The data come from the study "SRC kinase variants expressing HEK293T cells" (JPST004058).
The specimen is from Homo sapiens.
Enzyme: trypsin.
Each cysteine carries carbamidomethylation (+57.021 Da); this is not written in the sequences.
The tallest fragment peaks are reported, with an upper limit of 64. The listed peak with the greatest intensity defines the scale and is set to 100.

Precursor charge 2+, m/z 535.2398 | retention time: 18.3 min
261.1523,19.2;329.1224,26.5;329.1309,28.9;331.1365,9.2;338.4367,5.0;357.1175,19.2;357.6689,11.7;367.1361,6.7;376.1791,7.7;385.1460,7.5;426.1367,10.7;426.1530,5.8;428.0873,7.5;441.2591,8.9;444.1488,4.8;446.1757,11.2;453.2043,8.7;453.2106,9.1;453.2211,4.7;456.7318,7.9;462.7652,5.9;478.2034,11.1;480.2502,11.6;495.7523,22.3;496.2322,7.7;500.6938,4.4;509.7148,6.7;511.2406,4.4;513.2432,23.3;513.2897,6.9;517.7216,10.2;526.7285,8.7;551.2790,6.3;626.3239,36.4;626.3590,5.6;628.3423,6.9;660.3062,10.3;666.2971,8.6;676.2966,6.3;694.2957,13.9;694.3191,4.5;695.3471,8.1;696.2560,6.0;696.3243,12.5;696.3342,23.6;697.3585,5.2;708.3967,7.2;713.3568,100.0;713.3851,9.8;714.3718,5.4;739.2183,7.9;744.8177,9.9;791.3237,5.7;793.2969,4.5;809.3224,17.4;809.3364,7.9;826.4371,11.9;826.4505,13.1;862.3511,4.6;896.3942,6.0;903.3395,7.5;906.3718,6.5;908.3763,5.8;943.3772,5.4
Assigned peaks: 261.1523 -> y2, 329.1224 -> a2, 357.1175 -> b2, 367.1361 -> int. HDN, 376.1791 -> y3, 426.1367 -> b3-H2O, 444.1488 -> b3, 453.2043 -> int. SLHD, 513.2432 -> y4, 526.7285 -> prec-NH3++, 626.3239 -> y5, 666.2971 -> a5, 676.2966 -> b5-H2O, 694.2957 -> b5, 695.3471 -> y6-H2O, 696.3342 -> y6-NH3, 713.3568 -> y6, 791.3237 -> b6-H2O, 809.3224 -> b6, 826.4371 -> y7
Assignment: Y[+79.9663]LSLHDNK [very strong]
PTMs: phosphorylation on Y1
Chemical formula: C44H69N12O17P
Error: +0.9 ppm
Bonds covered: 6 of 7
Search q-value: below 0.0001
Protein match: WD repeat-containing protein 82 (WDR82, Q6UXN9)
Order not shown by the fragments: N7-K8